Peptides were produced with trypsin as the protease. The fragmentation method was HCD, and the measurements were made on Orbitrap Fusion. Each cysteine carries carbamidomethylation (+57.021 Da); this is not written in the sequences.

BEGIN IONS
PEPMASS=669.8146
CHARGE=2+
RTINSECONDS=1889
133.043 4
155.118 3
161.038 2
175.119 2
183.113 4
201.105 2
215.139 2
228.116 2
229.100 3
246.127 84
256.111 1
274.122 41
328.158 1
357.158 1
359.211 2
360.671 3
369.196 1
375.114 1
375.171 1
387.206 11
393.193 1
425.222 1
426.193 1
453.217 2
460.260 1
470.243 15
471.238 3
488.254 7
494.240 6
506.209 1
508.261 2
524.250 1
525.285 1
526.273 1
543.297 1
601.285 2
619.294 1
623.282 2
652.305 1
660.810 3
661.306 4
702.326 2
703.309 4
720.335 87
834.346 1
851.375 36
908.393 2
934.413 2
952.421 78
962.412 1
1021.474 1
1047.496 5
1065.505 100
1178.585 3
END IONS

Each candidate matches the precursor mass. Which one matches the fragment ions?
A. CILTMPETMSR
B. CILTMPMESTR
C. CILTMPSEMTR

It's A: CILTMPETMSR. Ion matches (b and y): 15 for A, 13 for B and 13 for C.

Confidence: almost certain, 99%
Peak labels:
y1+ 175.12
y3+ 393.19
y4+ 494.24
y5+ 623.28
y6+ 720.34
y6++ 360.67
y7+ 851.38
y7++ 426.19
y8+ 952.42
y9+ 1065.51
y10+ 1178.59
b2+ 274.12
b3+ 387.21
b4+ 488.25
b5+ 619.29
y6-H2O+ 702.33
y6-NH3+ 703.31
y7-NH3+ 834.35
y8-H2O+ 934.41
y9-H2O+ 1047.50
y9-H2O++ 524.25
b2-H2O+ 256.11
b3-H2O+ 369.20
b4-H2O+ 470.24
b5-H2O+ 601.29
a1+ 133.04
a2+ 246.13
a3+ 359.21
a4+ 460.26
precursor-H2O++ 660.81
precursor-NH3++ 661.31
internal MP-CO 201.11
internal LT 215.14
internal MP 229.10